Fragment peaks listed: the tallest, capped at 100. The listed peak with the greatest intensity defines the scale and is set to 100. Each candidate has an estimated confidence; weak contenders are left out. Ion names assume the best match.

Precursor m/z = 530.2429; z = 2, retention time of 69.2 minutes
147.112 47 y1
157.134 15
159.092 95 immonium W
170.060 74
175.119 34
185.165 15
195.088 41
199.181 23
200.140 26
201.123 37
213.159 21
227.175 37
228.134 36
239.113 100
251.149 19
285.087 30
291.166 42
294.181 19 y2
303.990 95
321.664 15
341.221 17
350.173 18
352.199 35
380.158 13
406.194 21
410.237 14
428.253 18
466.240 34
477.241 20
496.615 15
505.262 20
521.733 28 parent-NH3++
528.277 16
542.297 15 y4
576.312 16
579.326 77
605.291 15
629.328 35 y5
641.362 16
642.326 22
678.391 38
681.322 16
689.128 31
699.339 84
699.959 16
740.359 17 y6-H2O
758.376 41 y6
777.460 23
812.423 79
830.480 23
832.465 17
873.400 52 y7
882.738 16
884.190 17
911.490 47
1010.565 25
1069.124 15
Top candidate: WDESFTFK
P(correct): 99%
Modifications: none; Formula: C51H66N10O15; Precursor mass error: +0.3 ppm; Matched intensity: 19%; From protein: Protein kinase C alpha type (PRKCA, P04409); Residues: 223-230; Species: Bos taurus; Precursor neutral mass: 1058.471 Da; Order not fixed by the main ion series: F5-T6

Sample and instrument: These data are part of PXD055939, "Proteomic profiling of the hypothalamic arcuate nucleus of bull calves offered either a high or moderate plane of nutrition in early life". The sample is from Bos taurus. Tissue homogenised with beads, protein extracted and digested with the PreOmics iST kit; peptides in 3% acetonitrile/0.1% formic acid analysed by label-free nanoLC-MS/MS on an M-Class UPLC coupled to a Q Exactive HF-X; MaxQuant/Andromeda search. Experimental condition: material: hypothalamic arcuate nucleus. Proteins were cut into peptides with trypsin. Fragmentation = HCD.